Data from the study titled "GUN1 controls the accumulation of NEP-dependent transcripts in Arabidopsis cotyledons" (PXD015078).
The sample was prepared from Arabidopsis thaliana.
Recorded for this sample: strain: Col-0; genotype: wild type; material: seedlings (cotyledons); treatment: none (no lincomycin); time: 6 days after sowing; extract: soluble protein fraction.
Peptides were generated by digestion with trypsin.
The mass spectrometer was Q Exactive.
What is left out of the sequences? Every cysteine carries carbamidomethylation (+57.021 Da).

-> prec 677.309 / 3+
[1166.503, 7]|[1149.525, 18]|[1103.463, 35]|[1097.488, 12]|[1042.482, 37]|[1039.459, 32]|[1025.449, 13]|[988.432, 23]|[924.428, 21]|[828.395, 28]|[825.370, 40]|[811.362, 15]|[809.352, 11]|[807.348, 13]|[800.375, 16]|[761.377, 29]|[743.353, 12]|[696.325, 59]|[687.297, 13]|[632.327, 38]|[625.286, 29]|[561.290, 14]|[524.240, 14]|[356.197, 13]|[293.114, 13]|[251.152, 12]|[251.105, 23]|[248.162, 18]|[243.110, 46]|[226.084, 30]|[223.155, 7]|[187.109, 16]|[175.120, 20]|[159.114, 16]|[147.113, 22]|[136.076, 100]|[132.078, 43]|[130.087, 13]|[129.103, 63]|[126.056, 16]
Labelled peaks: 147.113 = y1 +K, 248.162 = y2 +T, 524.240 = y4 +M(ox)E, 625.286 = y5 +T, 696.325 = y6 +A, 825.370 = y7 +E, 988.432 = y8 +Y, 1103.463 = y9 +D, 243.110 = b2 +NQ, 356.197 = b3 +L, 828.395 = b7, 1042.482 = b9 +VD, 129.103 = y1-H2O, 130.087 = y1-NH3, 561.290 = y5-CH4SO, 632.327 = y6-CH4SO, 807.348 = y7-H2O, 1039.459 = y9-CH4SO, 226.084 = b2-NH3, 811.362 = b7-NH3, 1025.449 = b9-NH3, 293.114 = internal YE, 136.076 = immonium Y
Shortlist:
1) NQLDKNDVDYEATM(ox)ETK | 99%
Formula: C83H132N22O35S | Matched intensity: 71% | Cleavages seen: 11 of 16 | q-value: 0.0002